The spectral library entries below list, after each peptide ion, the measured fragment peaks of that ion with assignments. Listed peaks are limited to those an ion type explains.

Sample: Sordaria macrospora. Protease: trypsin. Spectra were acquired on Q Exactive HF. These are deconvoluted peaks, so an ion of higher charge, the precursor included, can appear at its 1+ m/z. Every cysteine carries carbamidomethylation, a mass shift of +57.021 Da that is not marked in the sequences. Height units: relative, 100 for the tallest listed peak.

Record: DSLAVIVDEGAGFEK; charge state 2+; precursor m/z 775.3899
```
120.0815=46 imm F;
129.1029=28 y1-H2O;
130.0871=28 y1-NH3;
143.1180=11 int(AV-CO);
147.1131=34 y1;
157.1342=6 int(LA-CO);
171.1131=11 int(AV);
173.1291=17 int(SL-CO);
175.0714=6 a2;
183.1132=6 int(SL-H2O);
185.1289=14 int(LA);
185.1647=15 int(VI-CO);
201.1236=24 int(SL);
203.0665=20 b2;
205.0980=6 int(GF);
213.1594=5 int(VI);
258.1448=12 y2-H2O;
272.1600=11 int(SLA);
284.1952=10 int(LAV);
298.1401=100 b3-H2O;
316.1505=72 b3;
387.1881=99 b4;
423.2238=11 y3;
468.2438=7 b5-H2O;
480.2445=26 y4;
486.2552=29 b5;
551.2816=13 y5;
608.3037=25 y6;
737.3479=13 y7;
852.3704=31 y8;
951.4402=42 y9;
1064.5293=41 y10;
1163.5917=32 y11
```
Probability: 0.99

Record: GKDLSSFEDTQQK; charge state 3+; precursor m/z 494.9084
```
120.0814=100 imm F;
129.1027=43 y1-H2O;
130.0870=13 y1-NH3;
147.1134=14 y1;
186.1250=4 b2;
201.1251=10 int(LS);
230.1141=3 int(TQ);
258.1453=9 y2-NH3;
275.1712=5 y2;
277.1186=3 int(FE);
403.2358=3 y3;
414.2402=3 b4;
504.2795=5 y4;
619.3051=9 y5;
748.3426=5 y6
```
Probability: 0.99

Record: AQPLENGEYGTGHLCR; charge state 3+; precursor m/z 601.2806
```
133.0432=5 imm C(cam);
136.0759=45 imm Y;
158.0933=6 y1-NH3;
175.1196=67 y1;
183.0770=100 b2-NH3;
200.1035=92 b2;
283.1041=8 int(ENG-H2O);
301.1140=7 int(ENG);
335.1510=38 y2;
340.1866=42 int(PLE);
448.2327=29 y3;
585.2932=22 y4;
642.3141=44 y5;
743.3588=8 y6;
800.3845=56 y7;
963.4450=41 y8;
1149.5184=11 y10;
1263.5382=10 y11
```
Probability: 0.99

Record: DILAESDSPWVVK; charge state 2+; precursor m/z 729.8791
```
129.1027=12 y1-H2O;
130.0866=11 y1-NH3;
147.1132=17 y1;
157.1339=17 int(LA-CO);
159.0919=16 imm W;
173.0926=3 int(AE-CO);
185.0928=3 int(SP);
185.1290=18 int(LA);
201.0879=5 int(AE);
201.1238=100 a2;
229.1189=70 b2;
246.1819=12 y2;
256.1438=3 int(PW-CO);
284.1393=9 int(PW);
314.1724=4 int(LAE);
342.2031=30 b3;
345.2504=6 y3;
371.1712=3 int(SPW);
383.2093=8 int(PWV);
413.2400=6 b4;
470.2414=3 int(SPWV);
482.2760=3 int(PWVV);
628.3853=13 y5;
715.4161=11 y6;
830.4441=6 y7;
917.4756=16 y8;
1028.5070=3 y9-H2O;
1046.5204=14 y9;
1117.5570=17 y10;
1230.6407=4 y11
```
Probability: 0.99

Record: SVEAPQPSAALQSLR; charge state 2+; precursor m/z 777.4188
```
159.1131=81 a2;
175.1194=9 y1;
187.1087=55 b2;
198.1235=18 int(PQ-CO);
201.0877=5 int(EA);
226.1193=62 int(PQ);
242.1499=6 int(LQ);
316.1522=36 b3;
387.1890=6 b4;
503.2970=4 y4;
942.5378=100 y9;
1070.5968=6 y10;
1167.6527=31 y11
```
Probability: 0.99

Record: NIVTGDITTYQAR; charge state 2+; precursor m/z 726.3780
```
101.0714=3 imm Q;
136.0758=7 imm Y;
173.1286=3 int(VT-CO);
175.1192=17 y1;
183.1133=12 int(VT-H2O);
187.1440=3 int(IT-CO);
200.1399=100 a2;
201.1236=8 int(VT);
215.1384=3 int(IT);
228.1350=47 b2;
246.1585=2 y2;
274.1064=2 int(TGD);
327.2039=15 b3;
374.2152=2 y3;
537.2744=2 y4;
638.3282=3 y5;
739.3702=9 y6;
852.4557=11 y7;
1024.5009=9 y9;
1125.5551=18 y10;
1224.6115=13 y11
```
Probability: 0.99